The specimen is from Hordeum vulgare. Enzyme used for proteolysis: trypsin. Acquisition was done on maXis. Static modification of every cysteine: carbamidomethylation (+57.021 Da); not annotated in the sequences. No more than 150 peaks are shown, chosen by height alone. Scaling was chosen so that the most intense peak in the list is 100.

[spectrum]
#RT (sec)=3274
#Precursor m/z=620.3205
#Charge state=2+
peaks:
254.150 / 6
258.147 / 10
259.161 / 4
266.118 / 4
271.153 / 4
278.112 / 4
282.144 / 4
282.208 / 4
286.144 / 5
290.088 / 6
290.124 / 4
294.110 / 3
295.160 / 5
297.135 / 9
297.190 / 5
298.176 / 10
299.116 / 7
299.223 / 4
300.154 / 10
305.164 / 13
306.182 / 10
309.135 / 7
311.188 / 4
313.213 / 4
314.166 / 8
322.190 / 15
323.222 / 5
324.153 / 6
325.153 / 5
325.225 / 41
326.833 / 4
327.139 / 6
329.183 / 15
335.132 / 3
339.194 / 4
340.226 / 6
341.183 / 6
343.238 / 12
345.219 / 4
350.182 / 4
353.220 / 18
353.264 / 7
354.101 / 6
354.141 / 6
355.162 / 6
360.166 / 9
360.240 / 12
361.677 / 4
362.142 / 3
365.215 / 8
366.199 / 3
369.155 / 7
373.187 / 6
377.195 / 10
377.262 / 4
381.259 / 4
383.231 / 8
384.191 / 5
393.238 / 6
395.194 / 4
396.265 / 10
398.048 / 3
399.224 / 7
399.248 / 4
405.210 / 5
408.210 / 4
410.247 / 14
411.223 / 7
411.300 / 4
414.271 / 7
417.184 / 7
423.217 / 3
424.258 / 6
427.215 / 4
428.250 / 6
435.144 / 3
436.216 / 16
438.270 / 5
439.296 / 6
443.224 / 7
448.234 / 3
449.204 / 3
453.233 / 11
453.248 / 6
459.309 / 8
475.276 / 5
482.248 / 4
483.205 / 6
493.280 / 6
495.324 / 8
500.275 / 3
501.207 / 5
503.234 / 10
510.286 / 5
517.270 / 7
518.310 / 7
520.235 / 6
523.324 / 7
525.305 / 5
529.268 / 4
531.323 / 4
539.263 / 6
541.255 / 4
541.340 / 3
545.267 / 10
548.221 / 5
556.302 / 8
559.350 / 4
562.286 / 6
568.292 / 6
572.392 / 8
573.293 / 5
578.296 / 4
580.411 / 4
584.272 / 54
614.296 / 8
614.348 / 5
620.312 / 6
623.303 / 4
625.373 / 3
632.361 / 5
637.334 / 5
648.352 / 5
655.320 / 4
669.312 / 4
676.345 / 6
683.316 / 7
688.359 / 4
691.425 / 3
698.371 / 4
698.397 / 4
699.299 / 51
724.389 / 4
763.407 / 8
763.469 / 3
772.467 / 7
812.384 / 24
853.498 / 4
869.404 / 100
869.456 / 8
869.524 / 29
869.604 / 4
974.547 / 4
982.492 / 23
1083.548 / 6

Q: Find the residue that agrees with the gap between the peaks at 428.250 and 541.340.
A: It works out to 113.090, which fits leucine or isoleucine (L/I) (residue mass 113.084).

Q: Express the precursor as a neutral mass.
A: Computed: 1238.626 Da. Method: (m/z − 1.00728) × 2.

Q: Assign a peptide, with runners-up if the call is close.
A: VGTLGLDMMFR
Posterior probability: 99%
Close rivals: none

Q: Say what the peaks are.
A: 258.147 (b3) | 286.144 (int GLD) | 305.164 (y2-NH3) | 322.190 (y2) | 329.183 (int GTLG) | 353.220 (b4-H2O) | 399.224 (int LGLD) | 410.247 (b5-H2O) | 417.184 (int GLDM) | 428.250 (b5) | 453.233 (y3) | 523.324 (b6-H2O) | 541.340 (b6) | 584.272 (y4) | 699.299 (y5) | 812.384 (y6) | 869.404 (y7) | 982.492 (y8) | 1083.548 (y9)

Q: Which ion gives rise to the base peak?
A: Peak at m/z 869.404, assigned y7: the last 7 residues (GLDMMFR), charge 1+.